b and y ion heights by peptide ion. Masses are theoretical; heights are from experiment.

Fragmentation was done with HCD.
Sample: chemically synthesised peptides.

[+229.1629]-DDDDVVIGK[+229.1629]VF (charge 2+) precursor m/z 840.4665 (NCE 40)
345.197,18.99 b1
460.224,28.00 b2
575.251,27.00 b3
622.413,7.00 y3
679.434,25.00 y4
690.278,100.00 b4
708.393,12.00 b9 2+
757.927,2.00 b10 2+
789.346,50.00 b5
792.518,14.00 y5
888.415,37.99 b6
891.586,7.00 y6
990.655,5.00 y7
1001.499,12.00 b7
1058.520,5.00 b8
1105.682,2.00 y8
1220.709,2.00 y9

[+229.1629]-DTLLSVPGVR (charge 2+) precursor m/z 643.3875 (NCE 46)
175.119,89.26 y1
274.187,5.38 y2
331.209,4.30 y3
345.197,64.50 b1
428.262,61.28 y4
446.245,75.29 b2
527.330,10.75 y5
559.329,100.00 b3
614.362,16.13 y6
672.413,69.87 b4
727.446,12.90 y7
759.445,51.61 b5
840.530,15.05 y8
858.513,4.30 b6
941.578,29.03 y9
1012.588,1.07 b8

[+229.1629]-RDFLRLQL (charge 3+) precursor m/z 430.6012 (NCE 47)
132.102,30.00 y1
193.639,23.00 b1 2+
251.153,100.00 b2 2+
260.160,6.00 y2
324.687,30.00 b3 2+
373.245,2.00 y3
381.229,22.00 b4 2+
386.271,6.00 b1
459.280,6.00 b5 2+
501.298,10.00 b2
515.822,6.00 b6 2+
529.346,14.00 y4
642.430,4.00 y5
648.367,8.00 b3
761.451,18.01 b4
789.498,6.00 y6

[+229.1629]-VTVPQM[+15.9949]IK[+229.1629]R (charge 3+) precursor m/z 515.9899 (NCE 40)
175.119,41.99 y1
266.692,5.00 y2 2+
323.234,7.00 y3 2+
329.239,30.00 b1
430.286,60.99 b2
460.781,5.00 y5 2+
509.307,4.00 y6 2+
529.355,100.00 b3
532.377,2.00 y2
645.461,2.00 y3
686.425,3.00 b8 2+
754.466,7.00 b5

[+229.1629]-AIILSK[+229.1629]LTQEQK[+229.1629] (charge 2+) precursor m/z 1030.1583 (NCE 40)
301.207,93.02 b1
376.276,36.01 y1
414.291,100.00 b2
504.334,30.00 y2
527.375,73.00 b3
542.878,4.00 b6 2+
599.420,3.00 b7 2+
633.377,18.01 y3
640.460,39.99 b4
649.944,3.00 b8 2+
666.916,2.00 y7 2+
710.432,7.00 y8 2+
713.974,4.00 b9 2+
727.492,16.00 b5
761.435,16.00 y4
766.974,5.00 y9 2+
778.495,4.00 b10 2+
823.516,5.00 y10 2+
842.524,2.00 b11 2+
862.483,28.00 y5
880.058,4.00 y11 2+
975.567,21.00 y6
1084.749,22.00 b6
1197.833,17.00 b7
1298.881,8.00 b8
1332.825,8.00 y7
1419.857,16.00 y8
1426.940,7.00 b9
1532.941,10.00 y9
1555.982,6.00 b10
1646.025,6.00 y10
1684.041,3.00 b11
1759.109,3.00 y11

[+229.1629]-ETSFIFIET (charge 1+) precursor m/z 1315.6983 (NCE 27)
359.213,7.00 b1
460.260,7.00 b2
547.292,11.00 b3
694.361,46.00 b4
807.445,98.00 b5
954.513,100.00 b6
1067.597,93.02 b7
1196.640,75.98 b8

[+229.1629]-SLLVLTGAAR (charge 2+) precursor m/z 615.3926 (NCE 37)
175.119,70.02 y1
246.156,4.00 y2
317.202,54.98 b1
374.215,13.00 y4
430.286,47.00 b2
475.262,15.00 y5
543.370,75.98 b3
588.346,30.00 y6
642.439,100.00 b4
687.415,40.99 y7
755.523,48.00 b5
800.499,46.00 y8
856.570,15.00 b6
913.592,52.98 b7
984.629,20.00 b8
1055.666,18.01 b9

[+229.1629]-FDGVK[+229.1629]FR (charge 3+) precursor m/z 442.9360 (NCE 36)
175.119,36.01 y1
322.187,5.00 y2
340.226,2.00 y3 2+
377.239,7.00 b1
389.760,2.00 y4 2+
418.271,100.00 y5 2+
475.785,8.00 y6 2+
492.266,47.00 b2
503.310,43.99 b5 2+
549.287,28.00 b3
576.845,21.00 b6 2+
648.355,7.00 b4
835.535,2.00 y5
950.562,3.00 y6

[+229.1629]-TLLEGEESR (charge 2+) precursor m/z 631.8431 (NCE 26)
175.119,12.00 y1
262.151,100.00 y2
331.218,13.00 b1
391.194,23.00 y3
444.302,10.00 b2
557.386,10.00 b3
577.258,32.01 y5
686.429,41.99 b4
706.300,8.00 y6
743.450,5.00 b5
819.384,11.00 y7
872.493,30.00 b6
932.468,12.00 y8
1001.535,77.98 b7
1088.567,9.00 b8

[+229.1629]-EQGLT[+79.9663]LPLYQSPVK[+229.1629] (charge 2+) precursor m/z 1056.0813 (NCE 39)
359.213,45.00 b1
376.276,83.98 y1
475.344,6.00 y2
487.271,32.01 b2
544.293,48.00 b3
572.397,100.00 y3
657.377,26.00 b4
659.429,49.00 y4
787.488,16.00 y5
950.551,24.00 y6
1063.635,17.00 y7
1160.688,38.99 y8
1273.772,7.00 y9

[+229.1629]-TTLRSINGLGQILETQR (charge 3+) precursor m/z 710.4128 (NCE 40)
175.119,54.00 y1
303.178,9.00 y2
331.218,7.00 b1
351.229,13.00 b4 2+
394.745,4.00 b5 2+
404.225,33.01 y3
432.266,13.00 b2
451.287,2.00 b6 2+
508.309,7.00 b7 2+
533.268,18.01 y4
536.819,14.00 b8 2+
545.350,12.00 b3
593.361,13.00 b9 2+
621.872,18.01 b10 2+
646.352,33.01 y5
685.901,100.00 b11 2+
701.451,4.00 b4
742.443,36.01 b12 2+
759.436,21.00 y6
788.483,2.00 b5
792.944,2.00 y14 2+
798.985,14.00 b13 2+
849.487,6.00 y15 2+
863.507,14.00 b14 2+
887.495,9.00 y7
900.010,6.00 y16 2+
901.567,3.00 b6
914.031,2.00 b15 2+
944.516,41.99 y8
978.060,12.00 b16 2+
1015.610,3.00 b7
1057.600,8.00 y9
1072.631,2.00 b8
1114.621,17.00 y10
1185.715,5.00 b9
1228.664,16.00 y11
1242.737,6.00 b10
1341.749,5.00 y12
1370.795,8.00 b11
1428.781,8.00 y13
1483.879,2.00 b12

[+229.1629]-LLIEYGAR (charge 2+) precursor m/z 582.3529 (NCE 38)
175.119,93.02 y1
246.156,6.00 y2
303.178,10.00 y3
343.254,79.00 b1
456.338,74.02 b2
466.241,89.01 y4
569.422,54.98 b3
595.283,20.00 y5
698.465,100.00 b4
708.367,30.00 y6
821.452,54.00 y7
861.528,18.01 b5
918.550,38.99 b6

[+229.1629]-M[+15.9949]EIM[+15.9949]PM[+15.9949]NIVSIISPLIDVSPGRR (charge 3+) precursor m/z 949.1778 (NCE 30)
175.119,13.33 y1
243.151,6.67 y4 2+
336.201,100.00 y6 2+
485.294,6.67 y4
506.248,6.67 b2
555.325,13.33 y10 2+
598.841,6.67 y11 2+
671.395,13.33 y6
766.368,26.66 b4
899.506,13.33 y8
918.539,20.00 y17 2+
1040.583,6.67 y19 2+
1109.643,13.33 y10
1196.675,13.33 y11
1309.759,6.67 y12